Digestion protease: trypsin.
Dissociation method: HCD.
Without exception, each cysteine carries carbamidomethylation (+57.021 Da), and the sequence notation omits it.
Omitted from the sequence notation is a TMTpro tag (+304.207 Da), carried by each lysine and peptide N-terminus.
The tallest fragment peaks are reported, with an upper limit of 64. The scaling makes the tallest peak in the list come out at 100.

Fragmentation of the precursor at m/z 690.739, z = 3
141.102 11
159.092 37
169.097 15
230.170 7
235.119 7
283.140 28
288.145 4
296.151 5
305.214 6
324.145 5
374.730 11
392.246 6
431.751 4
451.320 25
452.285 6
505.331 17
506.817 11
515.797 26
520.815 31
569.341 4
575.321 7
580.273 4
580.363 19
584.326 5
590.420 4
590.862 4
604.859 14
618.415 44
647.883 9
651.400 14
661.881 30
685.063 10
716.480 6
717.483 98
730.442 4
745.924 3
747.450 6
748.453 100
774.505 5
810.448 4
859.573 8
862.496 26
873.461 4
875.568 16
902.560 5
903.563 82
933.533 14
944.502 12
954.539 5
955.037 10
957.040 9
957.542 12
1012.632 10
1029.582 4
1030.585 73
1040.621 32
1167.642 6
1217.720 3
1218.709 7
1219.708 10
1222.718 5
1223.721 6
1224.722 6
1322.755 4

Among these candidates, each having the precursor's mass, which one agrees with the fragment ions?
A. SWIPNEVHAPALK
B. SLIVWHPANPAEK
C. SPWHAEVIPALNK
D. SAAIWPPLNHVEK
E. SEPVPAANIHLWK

Answer: B

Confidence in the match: 99%
Peaks accounted for: 451.320 [y1] | 580.363 [y2] | 651.400 [y3] | 748.453 [y4] | 374.730 [y4 2+] | 862.496 [y5] | 431.751 [y5 2+] | 933.533 [y6] | 1030.585 [y7] | 515.797 [y7 2+] | 1167.642 [y8] | 584.326 [y8 2+] | 392.246 [b1] | 505.331 [b2] | 618.415 [b3] | 717.483 [b4] | 903.563 [b5] | 1040.621 [b6] | 520.815 [b6 2+] | 569.341 [b7 2+] | 604.859 [b8 2+] | 1322.755 [b9] | 661.881 [b9 2+] | 745.924 [b11 2+] | 810.448 [b12 2+] | 730.442 [y4-H2O] | 575.321 [y8-H2O 2+] | 590.420 [a3] | 875.568 [a5] | 1012.632 [a6] | 685.063 [precursor-NH3 3+] | 141.102 [internal-PA-CO] | 169.097 [internal-PA] | 235.119 [internal-HP] | 283.140 [internal-PAN] | 296.151 [internal-WH-CO] | 324.145 [internal-WH] | 580.273 [internal-PANPAE] | 159.092 [Imm-W] | 305.214 [whole tag]